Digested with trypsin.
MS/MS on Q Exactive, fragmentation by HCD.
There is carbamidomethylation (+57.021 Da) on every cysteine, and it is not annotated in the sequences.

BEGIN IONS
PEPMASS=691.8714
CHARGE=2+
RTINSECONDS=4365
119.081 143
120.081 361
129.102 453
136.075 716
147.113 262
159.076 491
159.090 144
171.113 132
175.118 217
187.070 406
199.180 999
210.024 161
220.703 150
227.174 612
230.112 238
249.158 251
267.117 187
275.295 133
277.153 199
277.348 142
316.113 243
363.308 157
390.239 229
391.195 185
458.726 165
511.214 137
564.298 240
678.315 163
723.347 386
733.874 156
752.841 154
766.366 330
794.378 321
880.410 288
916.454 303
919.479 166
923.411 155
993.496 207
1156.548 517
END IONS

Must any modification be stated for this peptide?
No modification to report.

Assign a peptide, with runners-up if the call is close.
IIYLNMATTNTK - 99%

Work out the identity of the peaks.
- 199.180: a2+
- 136.075: imm(Y)
- 227.174: b2+
- 1156.548: y10+
- 129.102: y1-H2O+
- 766.366: y7+
- 880.410: y8+
- 147.113: y1+
- 249.158: IY-CO internal
- 564.298: y5+
- 390.239: b3+
- 993.496: y9+
- 277.153: IY internal
- 391.195: YLN internal

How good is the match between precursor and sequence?
The error is +0.5 ppm, given a calculated m/z of 691.8710.

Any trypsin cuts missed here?
Count: 0.

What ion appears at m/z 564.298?
m/z 564.298 corresponds to y5+, i.e. the last 5 residues (TTNTK), charge 1+.